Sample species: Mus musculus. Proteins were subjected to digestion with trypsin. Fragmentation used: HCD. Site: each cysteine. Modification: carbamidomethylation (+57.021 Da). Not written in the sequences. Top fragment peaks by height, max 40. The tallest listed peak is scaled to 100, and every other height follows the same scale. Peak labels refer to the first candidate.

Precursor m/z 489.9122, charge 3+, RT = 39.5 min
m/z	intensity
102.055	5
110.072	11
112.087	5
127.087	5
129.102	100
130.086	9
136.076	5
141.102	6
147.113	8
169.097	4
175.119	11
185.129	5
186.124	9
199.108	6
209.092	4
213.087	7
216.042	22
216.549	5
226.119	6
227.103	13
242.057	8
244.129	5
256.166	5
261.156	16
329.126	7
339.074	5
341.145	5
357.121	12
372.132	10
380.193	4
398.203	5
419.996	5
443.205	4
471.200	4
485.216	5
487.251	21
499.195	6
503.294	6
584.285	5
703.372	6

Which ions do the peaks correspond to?
m/z 102.055: imm(E)
m/z 129.102: y1-18
m/z 130.086: y1-17
m/z 136.076: imm(Y)
m/z 147.113: y1
m/z 216.042: imm(Y(ph))
m/z 244.129: y4(2+)
m/z 261.156: y2
m/z 329.126: a2
m/z 341.145: int PEN
m/z 357.121: b2
m/z 398.203: int PDGK
m/z 471.200: int Y(+79.97)KV
m/z 485.216: b3
m/z 487.251: y4
m/z 584.285: b4

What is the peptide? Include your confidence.
LY(+79.97)KVPDGKPENK
Reliability: firm

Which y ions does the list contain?
y1, y2 and y4.

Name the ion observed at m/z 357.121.
The signal at m/z 357.121 corresponds to b2, namely the first 2 residues (LY), charge 1+.

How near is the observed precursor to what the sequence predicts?
The theoretical value, m/z 489.9130, yields a relative error of -1.5 ppm.